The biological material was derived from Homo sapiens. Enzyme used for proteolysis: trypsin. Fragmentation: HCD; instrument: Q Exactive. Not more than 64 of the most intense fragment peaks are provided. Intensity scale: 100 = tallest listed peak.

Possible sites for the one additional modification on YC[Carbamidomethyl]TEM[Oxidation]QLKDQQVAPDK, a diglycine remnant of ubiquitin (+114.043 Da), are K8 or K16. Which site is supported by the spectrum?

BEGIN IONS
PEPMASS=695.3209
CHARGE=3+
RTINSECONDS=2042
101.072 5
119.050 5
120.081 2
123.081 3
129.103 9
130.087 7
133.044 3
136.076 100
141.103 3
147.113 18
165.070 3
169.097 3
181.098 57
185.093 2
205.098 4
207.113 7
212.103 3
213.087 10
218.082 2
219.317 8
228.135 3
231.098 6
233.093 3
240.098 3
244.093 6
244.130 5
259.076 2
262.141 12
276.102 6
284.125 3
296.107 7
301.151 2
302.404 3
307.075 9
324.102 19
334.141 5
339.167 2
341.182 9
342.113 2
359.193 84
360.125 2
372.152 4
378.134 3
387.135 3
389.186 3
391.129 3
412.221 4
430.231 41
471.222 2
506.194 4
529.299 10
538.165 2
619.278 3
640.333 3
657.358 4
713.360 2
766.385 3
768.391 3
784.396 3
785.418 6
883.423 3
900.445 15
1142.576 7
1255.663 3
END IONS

The ion evidence from y1 at 147.113, y3 at 359.193 and y4 at 430.231 matches a modified K8 and not a modification on K16. It sits on K8: YC[Carbamidomethyl]TEM[Oxidation]QLK[GG]DQQVAPDK.

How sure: 0.99
Peak labels: 101.072 (imm(Q)), 129.103 (y1-18), 130.087 (y1-17), 133.044 (imm(C(cam))), 136.076 (imm(Y)), 141.103 (internal AP-28), 147.113 (y1), 169.097 (internal AP), 185.093 (internal PD-28), 213.087 (internal PD), 228.135 (internal QV), 231.098 (internal TE), 244.093 (internal DQ), 244.130 (y2-18), 262.141 (y2), 276.102 (internal M[Oxidation]Q), 284.125 (internal APD), 296.107 (a2), 324.102 (b2), 341.182 (y3-18), 359.193 (y3), 360.125 (internal TEM[Oxidation]-18), 372.152 (internal DQQ), 378.134 (internal TEM[Oxidation]), 389.186 (internal M[Oxidation]QL), 391.129 (internal C[Carbamidomethyl]TE), 412.221 (y4-18), 430.231 (y4), 471.222 (internal DQQV), 506.194 (internal TEM[Oxidation]Q), 529.299 (y5), 538.165 (internal C[Carbamidomethyl]TEM[Oxidation]), 640.333 (y6-17), 657.358 (y6), 768.391 (y7-17), 785.418 (y7), 883.423 (y8-17), 900.445 (y8), 1142.576 (y9), 1255.663 (y10)